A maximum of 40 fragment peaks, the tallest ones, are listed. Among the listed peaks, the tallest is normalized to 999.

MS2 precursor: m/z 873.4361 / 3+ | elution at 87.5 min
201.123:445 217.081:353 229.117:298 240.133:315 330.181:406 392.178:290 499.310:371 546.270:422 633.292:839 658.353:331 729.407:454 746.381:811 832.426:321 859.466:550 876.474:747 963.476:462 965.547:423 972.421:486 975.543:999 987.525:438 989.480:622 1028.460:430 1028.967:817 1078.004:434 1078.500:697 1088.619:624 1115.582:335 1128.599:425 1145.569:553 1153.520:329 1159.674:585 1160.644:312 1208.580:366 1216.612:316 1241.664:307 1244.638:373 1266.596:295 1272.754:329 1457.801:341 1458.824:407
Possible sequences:
- AAQDLMTASLISEATQQLISNEQR (very likely, 90%)
Elemental formula: C108H184N32O41S
Theoretical neutral mass: 2617.3017 Da
Cleavages seen: 6 of 23
Precursor neutral mass: 2617.286 Da
Residues whose order the peaks leave open: A1-I11, S12-Q16, N21-R24
Marked peaks:
mz,ion
546.270,y4
633.292,y5
746.381,y6
859.466,y7
987.525,y8
1115.582,b11

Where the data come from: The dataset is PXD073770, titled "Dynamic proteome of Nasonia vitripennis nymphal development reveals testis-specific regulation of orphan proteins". Sample from Nasonia vitripennis. Cleavage enzyme: trypsin. MS instrument: Q Exactive HF.